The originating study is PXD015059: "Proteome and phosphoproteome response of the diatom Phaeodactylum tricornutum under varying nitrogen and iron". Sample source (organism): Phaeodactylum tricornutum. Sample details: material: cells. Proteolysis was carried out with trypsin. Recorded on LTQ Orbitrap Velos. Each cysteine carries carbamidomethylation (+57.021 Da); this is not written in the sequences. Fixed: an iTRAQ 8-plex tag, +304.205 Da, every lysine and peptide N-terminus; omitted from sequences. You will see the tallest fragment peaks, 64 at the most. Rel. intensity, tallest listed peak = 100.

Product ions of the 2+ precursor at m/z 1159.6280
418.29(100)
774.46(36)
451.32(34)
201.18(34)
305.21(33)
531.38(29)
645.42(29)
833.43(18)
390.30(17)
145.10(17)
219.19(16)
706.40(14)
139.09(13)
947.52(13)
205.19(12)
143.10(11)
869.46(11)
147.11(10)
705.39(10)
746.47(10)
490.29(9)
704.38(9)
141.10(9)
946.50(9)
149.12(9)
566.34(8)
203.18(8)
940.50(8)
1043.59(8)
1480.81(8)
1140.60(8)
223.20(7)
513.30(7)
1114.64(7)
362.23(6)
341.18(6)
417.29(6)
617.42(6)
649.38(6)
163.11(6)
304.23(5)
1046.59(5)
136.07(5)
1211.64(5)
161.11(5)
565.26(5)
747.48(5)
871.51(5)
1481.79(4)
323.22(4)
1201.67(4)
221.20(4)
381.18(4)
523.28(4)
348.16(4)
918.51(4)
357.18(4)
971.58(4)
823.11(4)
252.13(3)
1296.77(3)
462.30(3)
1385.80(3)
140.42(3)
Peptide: IINEPTAASLAYGM[Oxidation]DK
Confidence: firm
Elemental formula: C88[13C]14H168N24[15N]2O32S
Error: -1.5 ppm
Explained intensity: 53%
Taxon: Phaeodactylum tricornutum
Stretches of unproven order: T6-A7, L10-A11, Y12-M14
Ion assignments:
451.32  y1
566.34  y2
418.29  b1
531.38  b2
645.42  b3
774.46  b4
871.51  b5
1043.59  b7
1114.64  b8
1201.67  b9
1385.80  b11
649.38  y3-CH4SO
706.40  y4-CH4SO
869.46  y5-CH4SO
940.50  y6-CH4SO
1296.77  b10-H2O
390.30  a1
617.42  a3
746.47  a4
136.07  imm(Y)
305.21  whole tag